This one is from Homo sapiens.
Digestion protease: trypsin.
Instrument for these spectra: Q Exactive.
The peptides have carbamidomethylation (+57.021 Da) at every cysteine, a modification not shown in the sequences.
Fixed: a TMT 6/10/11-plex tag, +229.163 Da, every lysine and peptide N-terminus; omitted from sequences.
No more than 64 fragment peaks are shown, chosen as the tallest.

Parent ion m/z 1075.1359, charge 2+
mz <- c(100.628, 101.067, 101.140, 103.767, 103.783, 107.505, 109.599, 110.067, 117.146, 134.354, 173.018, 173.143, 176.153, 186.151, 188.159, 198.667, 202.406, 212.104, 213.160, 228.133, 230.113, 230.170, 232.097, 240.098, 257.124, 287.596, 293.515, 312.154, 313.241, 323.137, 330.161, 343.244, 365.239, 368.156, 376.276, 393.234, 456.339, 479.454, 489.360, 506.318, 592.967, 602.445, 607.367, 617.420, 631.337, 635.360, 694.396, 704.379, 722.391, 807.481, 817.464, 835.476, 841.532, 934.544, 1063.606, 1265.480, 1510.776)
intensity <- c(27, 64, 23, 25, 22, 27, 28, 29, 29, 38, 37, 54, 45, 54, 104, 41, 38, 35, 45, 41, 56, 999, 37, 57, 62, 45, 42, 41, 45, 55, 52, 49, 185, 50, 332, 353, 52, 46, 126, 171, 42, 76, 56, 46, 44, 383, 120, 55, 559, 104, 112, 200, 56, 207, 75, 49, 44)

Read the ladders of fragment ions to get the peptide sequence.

The precursor appears at m/z 1075.1359 with charge 2+; its neutral mass is 2148.257 Da.

y ladder (C-terminus first), start = water + proton (19.018):
y1 376.276: +357.258 = K(+229.16)
y2 489.360: +113.084 = L/I
y3 602.445: +113.085 = L/I
MH+ minus the last y ion: 1546.82 = a stretch that the mass alone does not identify

b series, reading in from the N-terminus, initial value a proton (1.007):
b1 393.234: +392.227 = Y with the terminal +229.16
b2 506.318: +113.084 = L/I
b3 635.360: +129.042 = E
b4 722.391: +87.031 = S
b5 835.476: +113.085 = L/I
b6 934.544: +99.068 = V

Given the precursor mass, the b ion at 934.544 and the y ion at 602.445 break bonds that are 613.28 apart: a stretch that the mass alone does not identify

Reading, N- to C-terminus: YLESLV[613.28]LLK (unresolved stretches are given as masses). Mass does not tell L from I, so L stands for either.

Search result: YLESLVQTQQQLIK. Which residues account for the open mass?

QTQQQ weighs 613.282, for the gap of 613.28.
Whole peptide: calculated 2148.256 Da, measured 2148.257.

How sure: 99%
Labelled peaks: int(QT-H2O) 212.10, int(LV) 213.16, int(VQ) 228.13, int(QT) 230.11, intact tag 230.17, int(QQ) 257.12, a1+ 365.24, y1+ 376.28, b1+ 393.23, y2+ 489.36, b2+ 506.32, y3+ 602.45, a3+ 607.37, b3+ 635.36, a4+ 694.40, b4-H2O+ 704.38, b4+ 722.39, a5+ 807.48, b5-H2O+ 817.46, b5+ 835.48, y5-NH3+ 841.53, b6+ 934.54